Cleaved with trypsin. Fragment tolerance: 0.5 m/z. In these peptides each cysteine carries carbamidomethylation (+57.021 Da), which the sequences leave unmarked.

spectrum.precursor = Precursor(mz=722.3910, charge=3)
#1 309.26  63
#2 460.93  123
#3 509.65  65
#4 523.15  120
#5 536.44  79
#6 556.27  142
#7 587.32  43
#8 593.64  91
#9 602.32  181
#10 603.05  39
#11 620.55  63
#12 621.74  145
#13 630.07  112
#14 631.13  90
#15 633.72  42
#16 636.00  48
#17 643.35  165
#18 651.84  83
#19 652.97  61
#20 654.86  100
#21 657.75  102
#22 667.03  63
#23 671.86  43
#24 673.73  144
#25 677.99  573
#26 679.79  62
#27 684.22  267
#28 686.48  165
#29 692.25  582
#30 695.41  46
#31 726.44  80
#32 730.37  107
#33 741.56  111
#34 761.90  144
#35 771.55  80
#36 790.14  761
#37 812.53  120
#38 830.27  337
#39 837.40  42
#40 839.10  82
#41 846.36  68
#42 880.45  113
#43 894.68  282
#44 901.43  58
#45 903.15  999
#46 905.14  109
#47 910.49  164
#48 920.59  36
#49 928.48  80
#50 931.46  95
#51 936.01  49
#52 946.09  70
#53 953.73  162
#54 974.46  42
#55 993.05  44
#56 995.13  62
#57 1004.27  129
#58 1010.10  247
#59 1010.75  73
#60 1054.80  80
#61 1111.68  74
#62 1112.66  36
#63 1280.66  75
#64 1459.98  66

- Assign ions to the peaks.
  y10^2 556.27
b6 587.32
y11^2 620.55
y6 643.35
b19^3 673.73
b7 or y12^2 684.22
y13^2 741.56
b14^2 761.90
y7 771.55
y14^2 790.14
b17-H2O^2 901.43
y16^2 903.15
b17^2 910.49
b18^2 946.09
y17^2 953.73
y18-H2O^2 995.13
y18^2 1004.27
b19^2 1010.10
b10 1054.80
y10 1111.68
y10 iso1 1112.66
b12 1280.66

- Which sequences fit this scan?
  SATTPEPNKKPENKPAEAKK (prob. 99%)

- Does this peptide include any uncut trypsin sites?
  n = 2; after K9 and K19.

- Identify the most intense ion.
  m/z 903.15 is labelled y16^2, which refers to the last 16 residues (PEPNKKPENKPAEAKK), charge 2+.